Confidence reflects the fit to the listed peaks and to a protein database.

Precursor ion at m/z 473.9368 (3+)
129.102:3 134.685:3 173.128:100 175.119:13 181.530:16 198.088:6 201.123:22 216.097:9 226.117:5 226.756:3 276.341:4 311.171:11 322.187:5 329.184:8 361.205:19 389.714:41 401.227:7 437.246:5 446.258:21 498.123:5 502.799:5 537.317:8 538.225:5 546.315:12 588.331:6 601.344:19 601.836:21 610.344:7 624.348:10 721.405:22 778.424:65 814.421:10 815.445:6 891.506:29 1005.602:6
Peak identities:
* 173.128 = a2
* 175.119 = y1
* 198.088 = int. QS-18
* 201.123 = b2
* 216.097 = int. QS
* 311.171 = b3-18
* 322.187 = y2
* 329.184 = b3
* 361.205 = y6^2
* 389.714 = y7^2
* 437.246 = y8-18^2
* 446.258 = y8^2
* 502.799 = y9^2
* 537.317 = y4
* 546.315 = y10^2
* 601.344 = y11-18^2
* 601.836 = y11-17^2
* 610.344 = y11^2
* 624.348 = y5
* 721.405 = y6
* 778.424 = y7
* 891.506 = y8
Rank 1: SLQSLLGPSSKFR
ID confidence: 0.99
Mods: none; Calculated monoisotopic mass: 1418.7882 Da; Matched intensity: 85%; Bonds covered: 10 of 12; Organism: Homo sapiens; Stretches of unproven order: S1-L2, S10-K11

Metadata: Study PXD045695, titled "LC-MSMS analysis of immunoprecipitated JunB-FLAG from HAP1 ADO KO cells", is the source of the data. This one is from Homo sapiens. Sample conditions: strain: HAP1; material: cells; genotype: ADO knockout, transfected with JUNB-FLAG plasmid; health: chronic myelogenous leukemia derived cell line; treatment: non-targeting control siRNA; dose: 25 nM siRNA; medium: IMDM; extract: JUNB-FLAG immunoprecipitation (Flag-Trap), Arg-C digest. Setup: Orbitrap Eclipse, HCD.